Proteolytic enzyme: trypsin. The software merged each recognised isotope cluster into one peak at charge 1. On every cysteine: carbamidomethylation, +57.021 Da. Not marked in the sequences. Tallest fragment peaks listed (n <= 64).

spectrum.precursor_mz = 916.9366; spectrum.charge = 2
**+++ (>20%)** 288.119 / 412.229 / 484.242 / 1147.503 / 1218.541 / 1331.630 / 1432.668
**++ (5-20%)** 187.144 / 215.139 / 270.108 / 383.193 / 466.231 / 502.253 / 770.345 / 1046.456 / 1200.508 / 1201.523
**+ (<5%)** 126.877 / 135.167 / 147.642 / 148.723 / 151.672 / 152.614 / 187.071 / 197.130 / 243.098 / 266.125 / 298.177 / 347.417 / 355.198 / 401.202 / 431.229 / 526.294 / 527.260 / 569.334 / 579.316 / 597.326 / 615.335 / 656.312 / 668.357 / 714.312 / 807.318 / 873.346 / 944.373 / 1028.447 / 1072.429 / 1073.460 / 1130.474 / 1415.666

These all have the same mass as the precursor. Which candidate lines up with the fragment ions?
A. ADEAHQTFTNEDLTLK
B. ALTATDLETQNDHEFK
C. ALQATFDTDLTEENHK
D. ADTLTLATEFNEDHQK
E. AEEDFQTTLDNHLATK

D, ADTLTLATEFNEDHQK.

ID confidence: high, 99%
Identified fragments: 187.07 (b2), 187.14 (int. TL-CO), 197.13 (int. TL-H2O), 215.14 (int. TL), 266.13 (int. HQ), 270.11 (b3-H2O), 288.12 (b3), 383.19 (b4-H2O), 401.20 (b4), 412.23 (y3), 484.24 (b5-H2O), 502.25 (b5), 527.26 (y4), 597.33 (b6-H2O), 615.34 (b6), 656.31 (y5), 668.36 (b7-H2O), 770.35 (y6), 1028.45 (y8-H2O), 1046.46 (y8), 1130.47 (y9-NH3), 1147.50 (y9), 1200.51 (y10-H2O), 1201.52 (y10-NH3), 1218.54 (y10), 1331.63 (y11), 1415.67 (y12-NH3), 1432.67 (y12)